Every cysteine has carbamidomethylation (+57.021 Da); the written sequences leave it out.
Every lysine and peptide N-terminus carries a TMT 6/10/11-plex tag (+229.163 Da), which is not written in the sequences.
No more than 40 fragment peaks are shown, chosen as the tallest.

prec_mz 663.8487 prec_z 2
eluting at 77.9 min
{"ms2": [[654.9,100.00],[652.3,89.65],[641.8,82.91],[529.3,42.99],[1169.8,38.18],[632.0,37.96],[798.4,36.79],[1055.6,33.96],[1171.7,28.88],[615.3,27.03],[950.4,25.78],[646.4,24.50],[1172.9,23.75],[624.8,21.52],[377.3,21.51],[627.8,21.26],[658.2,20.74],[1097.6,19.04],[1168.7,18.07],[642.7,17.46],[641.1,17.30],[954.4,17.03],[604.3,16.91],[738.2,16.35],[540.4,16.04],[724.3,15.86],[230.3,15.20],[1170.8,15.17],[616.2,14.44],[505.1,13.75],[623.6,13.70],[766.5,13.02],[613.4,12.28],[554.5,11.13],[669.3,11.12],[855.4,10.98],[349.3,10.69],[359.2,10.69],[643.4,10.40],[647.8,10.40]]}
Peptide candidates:
1) FYEEGVTPR	almost certain, 99%
Mods: only the fixed ones
Molecular formula: C58[13C]4H92N13[15N]O18
Calculated mass: 1325.6819 Da
Error: +0.7 ppm
Cleavages seen: 7 of 8
Source protein: Nucleolar protein 56 (PAPYR_10545, A0ABQ8UBD6)
Residues: 1222-1230
Labelled peaks:
* 654.9 = parent-H2O++
* 529.3 = y5+
* 798.4 = b4+
* 1055.6 = b7+
* 950.4 = y8+
* 377.3 = b1+
* 658.2 = y6+
* 954.4 = b6+
* 540.4 = b2+
* 669.3 = b3+
* 855.4 = b5+
* 349.3 = a1+

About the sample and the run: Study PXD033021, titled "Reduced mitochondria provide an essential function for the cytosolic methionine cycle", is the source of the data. The sample was sourced from Paratrimastix pyriformis. Recorded for this sample: material: cells; tmt channels: differential centrifugation subcellular fractions (LOPIT). Proteins were cut into peptides with trypsin. Mass spectrometer: Orbitrap Fusion. Fragmentation method: CID. Expect fragment mass errors of up to 0.5 m/z.